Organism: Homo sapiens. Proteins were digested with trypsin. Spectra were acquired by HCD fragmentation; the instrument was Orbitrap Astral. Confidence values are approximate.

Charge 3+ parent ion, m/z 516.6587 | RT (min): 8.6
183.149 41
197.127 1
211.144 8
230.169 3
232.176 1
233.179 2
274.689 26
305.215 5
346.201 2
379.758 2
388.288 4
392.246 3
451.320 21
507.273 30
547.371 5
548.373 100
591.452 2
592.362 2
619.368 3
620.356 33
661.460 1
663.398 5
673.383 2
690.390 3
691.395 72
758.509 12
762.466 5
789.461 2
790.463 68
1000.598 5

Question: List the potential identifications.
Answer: (tmtpro)-SDIAVPIPK(tmtpro) 0.99

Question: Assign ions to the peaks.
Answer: int PI-28 = 183.149; int VP = 197.127; int PI = 211.144; y2(2+) = 274.689; intact tag = 305.215; y4(2+) = 379.758; b1 = 392.246; y1 = 451.320; b2 = 507.273; y2 = 548.373; a3 = 592.362; b3 = 620.356; y3 = 661.460; a4 = 663.398; b4-18 = 673.383; b4 = 691.395; y4 = 758.509; a5 = 762.466; b5 = 790.463; b7 = 1000.598

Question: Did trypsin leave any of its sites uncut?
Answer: None present.

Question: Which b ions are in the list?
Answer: b1, b2, b3, b4, b5 and b7.

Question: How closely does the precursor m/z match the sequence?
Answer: Theoretical m/z = 516.6599, thus error = -2.4 ppm.